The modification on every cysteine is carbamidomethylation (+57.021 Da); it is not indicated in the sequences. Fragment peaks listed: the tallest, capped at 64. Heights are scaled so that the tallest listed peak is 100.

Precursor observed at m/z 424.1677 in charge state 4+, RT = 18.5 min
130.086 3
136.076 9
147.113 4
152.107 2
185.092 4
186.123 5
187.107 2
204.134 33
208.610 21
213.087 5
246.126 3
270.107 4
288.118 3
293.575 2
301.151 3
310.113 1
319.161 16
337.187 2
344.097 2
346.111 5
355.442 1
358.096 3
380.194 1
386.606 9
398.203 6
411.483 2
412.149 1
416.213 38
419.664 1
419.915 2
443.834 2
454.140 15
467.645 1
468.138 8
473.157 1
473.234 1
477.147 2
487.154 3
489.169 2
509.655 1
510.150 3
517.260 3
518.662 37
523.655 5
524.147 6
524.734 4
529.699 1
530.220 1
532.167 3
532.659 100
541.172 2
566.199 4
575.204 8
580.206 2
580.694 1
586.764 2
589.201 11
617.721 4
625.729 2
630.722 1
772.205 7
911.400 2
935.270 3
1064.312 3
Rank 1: CLCNEGYELTPDGK + a calcium ion in place of two protons (+37.947 Da) (site open)
Assignment confidence: 0.90
Ions assigned: y1-NH3 at 130.09; immonium Y at 136.08; y1 at 147.11; y2-H2O at 186.12; y2-NH3 at 187.11; y2 at 204.13; y4++ at 208.61; a2 at 246.13; internal PDG at 270.11; y3-H2O at 301.15; y3 at 319.16; y7++ at 380.19; y4-H2O at 398.20; y4 at 416.21; p-H2O++++ at 419.66; p-NH3++++ at 419.92; y5 at 517.26; b6 at 772.21; b7 at 935.27; b8 at 1064.31

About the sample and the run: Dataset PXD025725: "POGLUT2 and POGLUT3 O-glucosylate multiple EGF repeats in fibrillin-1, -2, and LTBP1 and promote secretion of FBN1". The origin of the sample is Homo sapiens. The peptides result from digestion with trypsin. The instrument was Q Exactive, and the fragmentation method was HCD.